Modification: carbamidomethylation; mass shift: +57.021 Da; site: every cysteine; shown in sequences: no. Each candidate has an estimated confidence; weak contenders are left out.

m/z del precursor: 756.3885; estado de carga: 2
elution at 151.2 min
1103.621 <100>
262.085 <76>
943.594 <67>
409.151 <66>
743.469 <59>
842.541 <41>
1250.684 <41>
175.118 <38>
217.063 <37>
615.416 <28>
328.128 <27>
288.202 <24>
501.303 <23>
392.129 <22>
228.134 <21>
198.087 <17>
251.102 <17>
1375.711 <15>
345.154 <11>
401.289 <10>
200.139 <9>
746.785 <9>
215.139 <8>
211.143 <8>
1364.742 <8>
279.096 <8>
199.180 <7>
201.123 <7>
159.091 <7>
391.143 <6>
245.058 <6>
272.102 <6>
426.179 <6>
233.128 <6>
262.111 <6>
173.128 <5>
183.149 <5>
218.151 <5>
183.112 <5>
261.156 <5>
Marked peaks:
1103.621 → y9
262.085 → b2
943.594 → y8
409.151 → b3
743.469 → y6
842.541 → y7
1250.684 → y10
175.118 → y1
615.416 → y5
288.202 → y2
392.129 → b3-NH3
228.134 → internal VQ
198.087 → b2-CH4SO
345.154 → b3-CH4SO
401.289 → y3
200.139 → internal VQ-CO
215.139 → internal TL
1364.742 → y11
201.123 → internal TV
391.143 → b3-H2O
245.058 → b2-NH3
173.128 → internal TV-CO
183.112 → internal TV-H2O
Matches:
* M(+15.99)NFCTVQTLLLR	0.99
Modified residues: oxidation on M1
Elemental formula: C65H110N18O19S2
Explained intensity: 78%
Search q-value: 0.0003
Order not fixed by the main ion series: T8-L9

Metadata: The sample was digested using trypsin. MS instrument: Orbitrap Fusion.